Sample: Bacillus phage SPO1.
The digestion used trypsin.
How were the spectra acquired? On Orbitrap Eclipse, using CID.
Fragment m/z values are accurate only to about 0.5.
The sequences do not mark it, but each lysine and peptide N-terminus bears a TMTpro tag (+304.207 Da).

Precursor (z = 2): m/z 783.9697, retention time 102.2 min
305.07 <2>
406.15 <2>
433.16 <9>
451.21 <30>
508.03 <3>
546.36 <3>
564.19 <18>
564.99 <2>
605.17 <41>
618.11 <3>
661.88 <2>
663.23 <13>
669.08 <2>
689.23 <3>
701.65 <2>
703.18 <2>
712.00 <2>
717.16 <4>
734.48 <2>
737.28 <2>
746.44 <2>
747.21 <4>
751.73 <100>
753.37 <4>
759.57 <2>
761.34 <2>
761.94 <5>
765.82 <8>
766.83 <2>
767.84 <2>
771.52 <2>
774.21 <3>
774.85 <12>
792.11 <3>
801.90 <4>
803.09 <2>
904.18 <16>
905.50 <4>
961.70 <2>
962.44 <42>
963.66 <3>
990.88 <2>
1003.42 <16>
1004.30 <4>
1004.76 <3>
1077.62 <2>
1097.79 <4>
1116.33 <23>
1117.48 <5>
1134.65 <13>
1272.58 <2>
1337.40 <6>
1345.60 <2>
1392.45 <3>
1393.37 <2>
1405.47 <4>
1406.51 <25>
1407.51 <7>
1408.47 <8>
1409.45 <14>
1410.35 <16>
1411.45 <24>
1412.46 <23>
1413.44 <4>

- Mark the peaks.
  451.21 is y1, 564.19 is y2, 663.23 is y3, 905.50 is y5, 962.44 is y6, 1134.65 is y8, 433.16 is b1, 605.17 is b3, 1003.42 is b7, 546.36 is y2-H2O, 774.85 is precursor-H2O 2+, 564.99 is y2 M+1, 1004.30 is b7 M+1

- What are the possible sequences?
  1. QGDGLEVIK - 0.99

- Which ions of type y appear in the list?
  y1, y2, y3, y5, y6 and y8.

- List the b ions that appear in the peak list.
  b1, b3 and b7.